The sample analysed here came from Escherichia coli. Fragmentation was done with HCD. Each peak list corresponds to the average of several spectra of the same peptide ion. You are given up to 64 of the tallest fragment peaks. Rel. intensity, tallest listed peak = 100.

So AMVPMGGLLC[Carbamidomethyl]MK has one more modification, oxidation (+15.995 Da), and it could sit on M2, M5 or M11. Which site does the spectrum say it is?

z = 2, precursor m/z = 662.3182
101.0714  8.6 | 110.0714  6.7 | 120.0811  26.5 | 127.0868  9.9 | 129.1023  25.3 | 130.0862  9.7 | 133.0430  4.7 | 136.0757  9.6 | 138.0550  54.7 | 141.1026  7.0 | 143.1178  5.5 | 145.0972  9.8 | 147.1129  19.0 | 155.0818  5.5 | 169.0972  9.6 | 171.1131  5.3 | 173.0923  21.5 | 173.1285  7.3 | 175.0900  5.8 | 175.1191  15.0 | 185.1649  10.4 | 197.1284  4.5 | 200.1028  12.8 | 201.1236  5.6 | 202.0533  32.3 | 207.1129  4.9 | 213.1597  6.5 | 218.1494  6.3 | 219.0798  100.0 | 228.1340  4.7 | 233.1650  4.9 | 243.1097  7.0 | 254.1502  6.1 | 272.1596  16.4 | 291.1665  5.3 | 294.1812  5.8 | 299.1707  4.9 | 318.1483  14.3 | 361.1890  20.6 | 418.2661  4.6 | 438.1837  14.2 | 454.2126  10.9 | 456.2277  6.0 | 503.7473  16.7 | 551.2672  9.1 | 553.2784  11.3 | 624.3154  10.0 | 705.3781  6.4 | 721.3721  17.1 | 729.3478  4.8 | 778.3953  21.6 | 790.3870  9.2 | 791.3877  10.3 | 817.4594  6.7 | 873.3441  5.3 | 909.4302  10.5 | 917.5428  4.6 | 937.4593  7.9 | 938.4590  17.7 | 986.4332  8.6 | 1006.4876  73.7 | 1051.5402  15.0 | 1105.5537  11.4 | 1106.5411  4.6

Answer: M2 (AM[Oxidation]VPMGGLLC[Carbamidomethyl]MK). The fragment evidence, b2 at 219.0798, y9²⁺ at 503.7473 and y9 at 1006.4876, agrees with M2 but not with M5. Take b2 at 219.0798, y7 at 778.3953 and y9 at 1006.4876: this evidence fits M2 and not M11.

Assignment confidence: 0.99
Fragment matches: 147.1129 [y1 +K], 438.1837 [y3 +C[Carbamidomethyl]M], 551.2672 [y4 +L], 721.3721 [y6 +GL], 361.1890 [y6²⁺], 778.3953 [y7 +G], 909.4302 [y8 +M], 1006.4876 [y9 +P], 503.7473 [y9²⁺], 1105.5537 [y10 +V], 553.2784 [y10²⁺], 219.0798 [b2 +AM[Oxidation]], 318.1483 [b3 +V], 129.1023 [y1-H2O], 130.0862 [y1-NH3], 155.0818 [b2-CH4SO], 254.1502 [b3-CH4SO], 143.1178 [int(GL-CO)], 171.1131 [int(GL)], 197.1284 [int(VP)], 228.1340 [int(GGL)], 456.2277 [int(PMGGL)], 133.0430 [imm C(cam)], 1106.5411 [y10 13C]